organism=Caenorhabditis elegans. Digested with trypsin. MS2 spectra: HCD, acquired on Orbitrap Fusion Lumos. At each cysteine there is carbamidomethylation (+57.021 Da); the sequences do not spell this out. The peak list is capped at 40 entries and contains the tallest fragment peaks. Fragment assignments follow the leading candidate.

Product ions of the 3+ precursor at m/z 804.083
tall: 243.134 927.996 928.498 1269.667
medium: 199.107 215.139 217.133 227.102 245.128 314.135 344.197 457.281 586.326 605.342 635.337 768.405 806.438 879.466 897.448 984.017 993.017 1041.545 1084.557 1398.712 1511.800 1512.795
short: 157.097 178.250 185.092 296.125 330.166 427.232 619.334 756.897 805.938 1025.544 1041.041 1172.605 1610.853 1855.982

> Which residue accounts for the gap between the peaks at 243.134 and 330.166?
The gap comes to 87.032. The residue that fits is serine (S), residue mass 87.032.

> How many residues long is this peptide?
Peptide length = 20 residues.

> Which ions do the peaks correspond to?
928.498 = y(15)++ isotope; 1269.667 = y(10); 927.996 = y(15)++; 243.134 = b(2); 215.139 = a(2); 1398.712 = y(11); 605.342 = y(5); 1512.795 = y(12) isotope; 344.197 = PFV internal; 245.128 = PF internal; 1511.800 = y(12); 897.448 = y(7); 768.405 = y(6); 1084.557 = y(18)++; 227.102 = PE internal; 635.337 = y(10)++; 586.326 = PFVLE internal; 217.133 = PF-CO internal; 806.438 = y(13)++ isotope; 199.107 = PE-CO internal; 457.281 = PFVL internal; 879.466 = y(14)++; 314.135 = ESP internal; 185.092 = SP internal; 330.166 = b(3); 1025.544 = y(8); 805.938 = y(13)++; 1041.041 = y(17)++; 296.125 = ESP-H2O internal; 157.097 = SP-CO internal; 1172.605 = y(9); 1610.853 = y(13)

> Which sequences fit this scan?
* LESPEPFVLEPFKEYPYLGR, 99%

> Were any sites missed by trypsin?
Cleavage did not occur after K13; the total is 1.

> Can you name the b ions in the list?
b2 and b3.

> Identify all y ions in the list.
y5, y6, y7, y8, y9, y10, y11, y12, y13, y14, y15, y17 and y18.